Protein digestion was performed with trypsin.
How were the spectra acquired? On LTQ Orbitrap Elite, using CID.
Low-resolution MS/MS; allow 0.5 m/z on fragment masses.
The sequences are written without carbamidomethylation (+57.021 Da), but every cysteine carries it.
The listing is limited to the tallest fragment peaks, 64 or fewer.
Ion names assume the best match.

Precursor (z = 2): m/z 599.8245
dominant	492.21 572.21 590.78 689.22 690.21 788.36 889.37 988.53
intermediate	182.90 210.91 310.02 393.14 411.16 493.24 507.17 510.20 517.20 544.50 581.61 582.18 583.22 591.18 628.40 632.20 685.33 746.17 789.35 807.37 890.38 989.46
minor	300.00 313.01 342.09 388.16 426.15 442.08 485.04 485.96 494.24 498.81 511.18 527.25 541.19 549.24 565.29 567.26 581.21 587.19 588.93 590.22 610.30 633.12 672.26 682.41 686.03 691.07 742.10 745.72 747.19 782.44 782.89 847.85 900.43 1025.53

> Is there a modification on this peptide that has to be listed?
No, none.

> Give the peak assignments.
388.16 is y(3), 517.20 is y(4), 632.20 is y(5), 689.22 is y(6), 788.36 is y(7), 889.37 is y(8), 988.53 is y(9), 210.91 is b(2), 310.02 is b(3), 411.16 is b(4), 510.20 is b(5), 567.26 is b(6), 682.41 is b(7), 672.26 is y(6)-NH3, 393.14 is b(4)-H2O, 492.21 is b(5)-H2O, 549.24 is b(6)-H2O, 590.78 is p-H2O++, 493.24 is b(5)-H2O isotope, 511.18 is b(5) isotope, 633.12 is y(5) isotope, 690.21 is y(6) isotope, 789.35 is y(7) isotope, 890.38 is y(8) isotope, 989.46 is y(9) isotope

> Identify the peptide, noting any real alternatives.
PLVTVGDEVNR - confident

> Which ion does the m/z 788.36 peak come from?
m/z 788.36 is y(7): the last 7 residues (VGDEVNR), charge 1+.

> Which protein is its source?
DNA-directed RNA polymerase subunit beta (rpoB, B5ZYS7, Rhizobium leguminosarum), residues 778 to 788; the same sequence is also encoded elsewhere (other genes: 1).

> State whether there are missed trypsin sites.
None were missed.

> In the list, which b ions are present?
b2, b3, b4, b5, b6 and b7.